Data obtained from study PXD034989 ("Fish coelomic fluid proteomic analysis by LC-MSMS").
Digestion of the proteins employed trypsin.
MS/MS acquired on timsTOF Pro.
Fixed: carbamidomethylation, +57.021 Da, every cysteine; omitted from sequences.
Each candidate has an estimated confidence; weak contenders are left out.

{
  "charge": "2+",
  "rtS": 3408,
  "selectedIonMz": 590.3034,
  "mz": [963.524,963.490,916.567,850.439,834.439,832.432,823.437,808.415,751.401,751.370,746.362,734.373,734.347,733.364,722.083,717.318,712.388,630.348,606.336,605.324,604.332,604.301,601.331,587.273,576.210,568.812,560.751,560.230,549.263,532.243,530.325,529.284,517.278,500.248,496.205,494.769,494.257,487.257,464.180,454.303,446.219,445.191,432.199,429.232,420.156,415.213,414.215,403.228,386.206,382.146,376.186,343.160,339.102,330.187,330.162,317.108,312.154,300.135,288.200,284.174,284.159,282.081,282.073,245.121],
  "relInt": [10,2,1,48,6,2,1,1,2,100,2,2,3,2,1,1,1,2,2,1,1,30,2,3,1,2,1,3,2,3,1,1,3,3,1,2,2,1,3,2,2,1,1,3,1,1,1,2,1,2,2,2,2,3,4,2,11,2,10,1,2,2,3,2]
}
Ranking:
- DTLVFSNDLR, 99%
Formula: C51H82N14O18 | Calculated monoisotopic mass: 1178.5932 Da | Mass error: -0.8 ppm | Intensity explained: 74% | Bonds covered: 7 of 9 | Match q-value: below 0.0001
Ions assigned:
m/z 751.37: y(6)
m/z 850.44: y(7)
m/z 604.30: y(5)
m/z 312.15: b(3)-18
m/z 288.20: y(2)
m/z 963.52: y(8)
m/z 330.16: b(3)
m/z 500.25: y(4)-17
m/z 734.35: y(6)-17
m/z 429.23: b(4)
m/z 587.27: y(5)-17
m/z 517.28: y(4)
m/z 733.36: y(6)-18
m/z 403.23: y(3)
m/z 317.11: int(SND)
m/z 376.19: y(6)^2
m/z 832.43: y(7)-18
m/z 343.16: int(NDL)
m/z 386.21: y(3)-17